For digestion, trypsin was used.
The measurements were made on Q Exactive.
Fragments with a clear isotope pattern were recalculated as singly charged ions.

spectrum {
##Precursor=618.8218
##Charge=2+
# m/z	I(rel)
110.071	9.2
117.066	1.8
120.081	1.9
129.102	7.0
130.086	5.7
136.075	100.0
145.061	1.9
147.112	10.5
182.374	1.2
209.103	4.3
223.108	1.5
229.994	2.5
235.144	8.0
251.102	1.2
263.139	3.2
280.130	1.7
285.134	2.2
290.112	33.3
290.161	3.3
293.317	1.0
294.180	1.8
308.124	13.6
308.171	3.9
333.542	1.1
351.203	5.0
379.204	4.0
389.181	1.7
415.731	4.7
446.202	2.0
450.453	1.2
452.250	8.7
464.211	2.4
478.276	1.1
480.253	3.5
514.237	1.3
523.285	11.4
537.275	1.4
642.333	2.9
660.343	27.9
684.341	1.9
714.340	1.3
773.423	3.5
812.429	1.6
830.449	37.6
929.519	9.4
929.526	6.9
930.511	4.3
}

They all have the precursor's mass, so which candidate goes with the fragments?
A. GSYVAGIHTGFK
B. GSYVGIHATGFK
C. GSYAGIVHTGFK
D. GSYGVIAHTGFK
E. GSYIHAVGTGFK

Choice B (GSYVGIHATGFK). Matched b and y ions: 9 for A, 13 for B, 7 for C, 10 for D and 7 for E.

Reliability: 99%
Identified fragments:
110.071: imm(H)
117.066: a2+
120.081: imm(F)
129.102: y1-H2O+
130.086: y1-NH3+
136.075: imm(Y)
145.061: b2+
147.112: y1+
209.103: int. HA
223.108: int. SY-CO
235.144: int. YV-CO
251.102: int. SY
263.139: int. YV
280.130: a3+
290.112: b3-H2O+
294.180: y2+
308.124: b3+
308.171: int. GIH
351.203: y3+
389.181: b4-H2O+
415.731: y8++
446.202: b5-H2O+
452.250: y4+
464.211: b5+
523.285: y5+
642.333: y6-H2O+
660.343: y6+
773.423: y7+
812.429: y8-H2O+
830.449: y8+
929.519: y9+